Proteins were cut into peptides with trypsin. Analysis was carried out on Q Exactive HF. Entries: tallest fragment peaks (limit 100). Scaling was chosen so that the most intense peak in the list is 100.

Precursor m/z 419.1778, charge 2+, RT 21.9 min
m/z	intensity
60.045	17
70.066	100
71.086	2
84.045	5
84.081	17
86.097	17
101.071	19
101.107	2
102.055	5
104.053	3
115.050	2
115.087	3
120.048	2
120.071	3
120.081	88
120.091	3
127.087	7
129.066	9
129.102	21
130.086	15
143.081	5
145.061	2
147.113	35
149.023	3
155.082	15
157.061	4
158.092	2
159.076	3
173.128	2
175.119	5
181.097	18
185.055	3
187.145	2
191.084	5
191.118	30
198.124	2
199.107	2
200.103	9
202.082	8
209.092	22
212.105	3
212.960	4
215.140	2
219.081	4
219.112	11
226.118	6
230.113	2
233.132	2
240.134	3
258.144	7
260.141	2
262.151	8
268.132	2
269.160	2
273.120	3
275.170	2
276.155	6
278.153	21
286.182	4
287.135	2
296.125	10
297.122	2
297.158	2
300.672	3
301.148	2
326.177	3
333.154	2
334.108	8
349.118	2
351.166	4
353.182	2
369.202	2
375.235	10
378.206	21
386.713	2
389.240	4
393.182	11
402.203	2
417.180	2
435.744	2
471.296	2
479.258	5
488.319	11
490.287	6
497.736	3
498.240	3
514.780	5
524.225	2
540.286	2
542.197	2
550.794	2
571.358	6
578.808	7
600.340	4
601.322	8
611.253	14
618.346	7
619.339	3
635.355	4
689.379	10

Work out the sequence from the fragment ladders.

The precursor at m/z 419.1778, charge 2+, has a neutral mass of 836.341 Da.

y fragments, read from the C-terminus, starting with one water and one proton (19.018):
y1 147.113: +128.095 = K
y2 278.153: +131.040 = M
y3 393.182: +115.029 = D
y4 524.225: +131.043 = M
y5 611.253: +87.028 = S
MH+ exceeds the last y ion by 226.10, corresponding to tentatively E + P, order unknown

So far the sequence reads <226.10>SMDMK, with masses in place of the unread parts.

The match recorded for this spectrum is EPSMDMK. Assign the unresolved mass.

226.10 Da is EP, whose residues add up to 226.095.
Whole peptide: calculated 836.341 Da, measured 836.341.

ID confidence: 95%
Peak annotations:
mz,ion
70.066,Imm-P
147.113,y(1)
209.092,b(2)-H2O
129.102,y(1)-H2O
278.153,y(2)
60.045,Imm-S
84.081,Imm-K-NH3
130.086,y(1)-NH3
611.253,y(5)
393.182,y(3)
296.125,b(3)-H2O
334.108,internal-SMD
84.045,Imm-E-H2O
102.055,a(1)
104.053,Imm-M
260.141,y(2)-H2O
542.197,b(5)-H2O
524.225,y(4)
101.107,Imm-K
297.122,y(5)-H2O^2+
199.107,a(2)
Likely interfering peptide: SNM[Oxidation]LLSR/2 at m/z 418.72, with y(1) 175.119, b(2) 202.082, y(2) 262.151, b(3) 349.118, y(3) 375.235, y(4) 488.319, y(5) 635.355